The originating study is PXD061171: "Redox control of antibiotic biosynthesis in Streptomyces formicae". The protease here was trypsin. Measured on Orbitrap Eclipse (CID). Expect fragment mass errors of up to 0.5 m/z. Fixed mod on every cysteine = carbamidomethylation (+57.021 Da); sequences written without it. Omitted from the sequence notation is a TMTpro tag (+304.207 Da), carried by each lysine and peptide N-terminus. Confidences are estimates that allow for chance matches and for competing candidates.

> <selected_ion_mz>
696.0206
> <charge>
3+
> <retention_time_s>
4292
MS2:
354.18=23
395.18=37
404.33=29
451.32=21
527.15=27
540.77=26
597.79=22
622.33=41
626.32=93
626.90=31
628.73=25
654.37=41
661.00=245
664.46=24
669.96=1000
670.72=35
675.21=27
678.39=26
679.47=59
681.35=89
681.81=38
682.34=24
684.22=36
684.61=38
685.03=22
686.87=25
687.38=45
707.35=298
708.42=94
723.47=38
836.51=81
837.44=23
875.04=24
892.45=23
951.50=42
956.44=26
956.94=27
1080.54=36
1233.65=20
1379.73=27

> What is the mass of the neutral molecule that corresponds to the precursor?
Subtract 1.00728 from the m/z and multiply the result by 3: 2085.040 Da.

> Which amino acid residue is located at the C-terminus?
Arginine [R].

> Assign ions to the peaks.
395.18 y3, 707.35 y6, 354.18 y6^2, 892.45 y8, 404.33 b1, 622.33 b3, 723.47 b4, 836.51 b5, 951.50 b6, 1080.54 b7, 597.79 b8^2, 1379.73 b10, 875.04 b14^2, 956.44 b15^2, 681.35 b10-18^2, 708.42 y6 isotope

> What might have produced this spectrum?
#1 VFATLDENGQPSQGYR (firm)

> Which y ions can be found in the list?
y3, y6 and y8.

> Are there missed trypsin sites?
No site was missed.

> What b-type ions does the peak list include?
b1, b3, b4, b5, b6, b7, b8, b10, b14 and b15.

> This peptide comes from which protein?
Glutamate-1-semialdehyde aminotransferase (KY5_0147c, A0A291Q0Z0), residues 367 to 382.